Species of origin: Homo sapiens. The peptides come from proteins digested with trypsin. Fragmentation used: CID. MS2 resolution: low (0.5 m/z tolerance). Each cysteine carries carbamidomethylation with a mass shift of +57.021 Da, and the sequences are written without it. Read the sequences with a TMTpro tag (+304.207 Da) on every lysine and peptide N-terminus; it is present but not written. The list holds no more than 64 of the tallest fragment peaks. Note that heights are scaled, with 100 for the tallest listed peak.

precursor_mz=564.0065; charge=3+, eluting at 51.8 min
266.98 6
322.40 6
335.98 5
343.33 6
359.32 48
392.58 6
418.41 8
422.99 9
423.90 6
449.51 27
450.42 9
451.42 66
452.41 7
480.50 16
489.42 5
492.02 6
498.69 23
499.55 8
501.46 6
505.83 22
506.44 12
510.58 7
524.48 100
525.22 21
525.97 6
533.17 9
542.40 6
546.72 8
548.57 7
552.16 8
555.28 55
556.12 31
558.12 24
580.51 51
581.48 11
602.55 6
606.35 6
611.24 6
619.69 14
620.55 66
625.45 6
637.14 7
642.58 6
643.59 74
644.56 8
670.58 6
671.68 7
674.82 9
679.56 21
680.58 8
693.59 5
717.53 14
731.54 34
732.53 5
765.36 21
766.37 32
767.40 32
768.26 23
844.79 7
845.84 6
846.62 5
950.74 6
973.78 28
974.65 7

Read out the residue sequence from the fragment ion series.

Since the precursor at m/z 564.0065 has charge 3+, its neutral mass is 1688.998 Da.

Start at 19.018 (water plus a proton) and follow the y series from the C-terminus:
y1 451.42: +432.40 = K(+304.21)
y2 580.51: +129.09 = E
y3 717.53: +137.02 = H
Subtracting the last y ion from MH+: 972.47 = residues left unassigned

b series, reading in from the N-terminus, initial value a proton (1.007):
b1 418.41: +417.40 = L/I with the terminal +304.21
b2 489.42: +71.01 = A
b3 602.55: +113.13 = L/I
b4 731.54: +128.99 = E
b6 973.78: +242.24 = a gap that fits E + L/I, or N + Q (order open)
Gap from the last b ion to MH+ - H2O: 698.21 = residues left unassigned

Sequence with mass gaps: LALE[gap 242.24]HEK. Each L may be isoleucine.

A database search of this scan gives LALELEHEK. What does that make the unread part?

The gap of 242.24 is LE, calculated 242.127.
The peptide's calculated mass is 1688.996 Da.

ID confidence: near certain
Annotated peaks: b8²⁺ 620.55, y1 451.42, y2 580.51, y3²⁺ 359.32, b4 731.54, b6 973.78, p-H2O³⁺ 558.12, y5²⁺ 480.50, y3 717.53, y2+i 581.48, b5²⁺ 422.99, b1 418.41, b6+i 974.65, y1+i 452.41, y8²⁺ 637.14, b3 602.55, b2 489.42, b4+i 732.53